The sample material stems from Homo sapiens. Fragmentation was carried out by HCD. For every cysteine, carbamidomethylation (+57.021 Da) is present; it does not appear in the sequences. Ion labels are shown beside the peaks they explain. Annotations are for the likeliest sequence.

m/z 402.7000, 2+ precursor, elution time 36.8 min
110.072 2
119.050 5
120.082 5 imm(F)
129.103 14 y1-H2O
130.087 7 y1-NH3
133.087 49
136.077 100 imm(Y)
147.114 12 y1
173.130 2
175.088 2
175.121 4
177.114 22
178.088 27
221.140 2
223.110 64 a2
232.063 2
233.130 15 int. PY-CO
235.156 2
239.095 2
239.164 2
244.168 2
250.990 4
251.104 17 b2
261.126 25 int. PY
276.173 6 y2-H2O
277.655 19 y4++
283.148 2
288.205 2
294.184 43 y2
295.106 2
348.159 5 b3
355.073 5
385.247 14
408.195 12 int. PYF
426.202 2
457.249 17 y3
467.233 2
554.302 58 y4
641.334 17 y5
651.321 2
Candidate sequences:
1) YSPYFK 90%
Modifications: none | Formula: C41H53N7O10 | Calculated mass: 803.3854 Da | Error: +0.1 ppm | Explained intensity: 73% | Residues whose order the peaks leave open: none